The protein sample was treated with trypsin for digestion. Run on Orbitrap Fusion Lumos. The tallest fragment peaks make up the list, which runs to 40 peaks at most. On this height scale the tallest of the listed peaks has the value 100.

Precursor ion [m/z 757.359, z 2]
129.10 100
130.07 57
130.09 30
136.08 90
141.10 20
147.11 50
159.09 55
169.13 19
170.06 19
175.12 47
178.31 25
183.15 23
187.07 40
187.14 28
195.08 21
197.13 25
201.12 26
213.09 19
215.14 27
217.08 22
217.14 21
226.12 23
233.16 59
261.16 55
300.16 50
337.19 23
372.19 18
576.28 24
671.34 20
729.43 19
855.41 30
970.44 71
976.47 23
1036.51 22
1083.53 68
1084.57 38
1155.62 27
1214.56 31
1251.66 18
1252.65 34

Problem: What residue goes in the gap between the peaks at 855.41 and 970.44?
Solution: The match is aspartate (D): gap 115.03, residue mass 115.03.

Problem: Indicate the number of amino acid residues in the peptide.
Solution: It has 13 residues.

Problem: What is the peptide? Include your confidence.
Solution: EGLMLDSSEELYK
Certainty: near certain, 99%

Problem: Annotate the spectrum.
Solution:
129.10 → y_1-H2O
130.09 → y_1-NH3
136.08 → immonium Y
147.11 → y_1
187.07 → b_2
300.16 → b_3
855.41 → y_7
970.44 → y_8
1214.56 → y_10